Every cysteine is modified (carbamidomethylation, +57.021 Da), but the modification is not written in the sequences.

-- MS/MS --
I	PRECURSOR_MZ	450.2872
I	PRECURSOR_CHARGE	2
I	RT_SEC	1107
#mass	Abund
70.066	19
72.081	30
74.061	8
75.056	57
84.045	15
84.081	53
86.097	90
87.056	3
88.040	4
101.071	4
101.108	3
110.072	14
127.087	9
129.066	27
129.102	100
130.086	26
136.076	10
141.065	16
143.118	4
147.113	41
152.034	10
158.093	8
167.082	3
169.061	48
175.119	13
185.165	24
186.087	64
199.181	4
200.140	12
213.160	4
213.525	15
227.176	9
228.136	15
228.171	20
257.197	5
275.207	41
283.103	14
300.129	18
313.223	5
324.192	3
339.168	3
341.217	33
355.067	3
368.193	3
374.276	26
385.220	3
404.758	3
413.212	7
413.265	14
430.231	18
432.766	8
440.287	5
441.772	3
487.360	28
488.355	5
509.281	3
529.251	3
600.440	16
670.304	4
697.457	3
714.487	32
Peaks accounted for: y1 +K (147.113); y2 +K (275.207); y3 +V (374.276); y4 +L (487.360); y5 +L (600.440); y6 +N (714.487); b2 +GQ (186.087); b3 +N (300.129); b4 +L (413.212); y1-H2O (129.102); y1-NH3 (130.086); y2-H2O (257.197); y6-NH3 (697.457); y7-NH3^2 (413.265); b2-NH3 (169.061); b3-NH3 (283.103); a2 (158.093); a4 (385.220); precursor-NH3^2 (441.772); internal LV-CO (185.165); internal LL-CO (199.181); internal NL-CO (200.140); internal LV (213.160); internal LL (227.176); internal NL (228.136); internal VK (228.171); internal NLL (341.217); internal NLLV (440.287); immonium V (72.081); immonium Q-NH3 (84.045); immonium K-NH3 (84.081); immonium L/I (86.097); immonium N (87.056); immonium Q (101.071); immonium K (101.108)
Candidate peptides:
1) GQNLLVKK	firm
Calculated mass: 898.5600 Da | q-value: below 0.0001 | Protein: Calreticulin (DPMN_030533, A0A9D4RI67) | Location: 153-160 | Organism: Dreissena polymorpha | Order not shown by the fragments: G1-Q2

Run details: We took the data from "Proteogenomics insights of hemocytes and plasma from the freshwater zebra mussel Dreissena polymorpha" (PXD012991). Source species: Dreissena polymorpha. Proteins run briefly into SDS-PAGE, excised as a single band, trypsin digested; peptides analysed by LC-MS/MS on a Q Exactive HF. Digestion protease: trypsin.